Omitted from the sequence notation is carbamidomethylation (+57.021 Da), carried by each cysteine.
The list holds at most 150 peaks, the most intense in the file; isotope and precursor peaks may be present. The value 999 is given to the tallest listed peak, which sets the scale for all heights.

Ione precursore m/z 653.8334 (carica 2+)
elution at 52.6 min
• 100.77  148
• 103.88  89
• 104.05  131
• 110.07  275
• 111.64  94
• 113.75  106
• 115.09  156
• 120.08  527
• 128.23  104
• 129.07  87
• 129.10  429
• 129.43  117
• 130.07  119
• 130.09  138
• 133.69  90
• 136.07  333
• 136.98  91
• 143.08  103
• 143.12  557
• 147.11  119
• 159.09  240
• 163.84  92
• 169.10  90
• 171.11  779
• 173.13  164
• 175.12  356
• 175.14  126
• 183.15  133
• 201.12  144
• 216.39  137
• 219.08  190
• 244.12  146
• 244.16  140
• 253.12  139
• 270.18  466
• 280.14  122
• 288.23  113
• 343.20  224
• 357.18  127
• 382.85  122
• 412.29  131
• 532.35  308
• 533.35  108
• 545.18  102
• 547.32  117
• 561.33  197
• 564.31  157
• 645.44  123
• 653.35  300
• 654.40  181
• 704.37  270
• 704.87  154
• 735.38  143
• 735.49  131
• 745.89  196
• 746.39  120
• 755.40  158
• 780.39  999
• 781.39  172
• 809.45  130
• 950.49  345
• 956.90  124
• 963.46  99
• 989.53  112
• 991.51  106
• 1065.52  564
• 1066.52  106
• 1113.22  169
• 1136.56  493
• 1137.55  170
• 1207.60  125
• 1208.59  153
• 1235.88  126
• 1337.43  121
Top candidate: VAADGISEFLER [near certain, 99%]
Formula: C57H91N15O20; Mass error: -3.2 ppm; Protein: Conserved protein (Rv0332, O07256)
Marked peaks: 175.12 [y(1)+], 564.31 [y(4)+], 780.39 [y(6)+], 950.49 [y(8)+], 1065.52 [y(9)+], 1136.56 [y(10)+], 1207.60 [y(11)+], 171.11 [b(2)+], 357.18 [b(4)+], 143.12 [a(2)+], 120.08 [imm. F], 781.39 [y(6)+ 13C], 1066.52 [y(9)+ 13C]

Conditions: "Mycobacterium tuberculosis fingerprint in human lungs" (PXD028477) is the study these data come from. The study's record names Homo sapiens and Mycobacterium tuberculosis H37Rv. Experimental condition: material: exhaled breath condensate; extract: total protein, trypsin digest. The sample was digested using trypsin. The mass spectrometer used for acquisition was Q Exactive HF-X.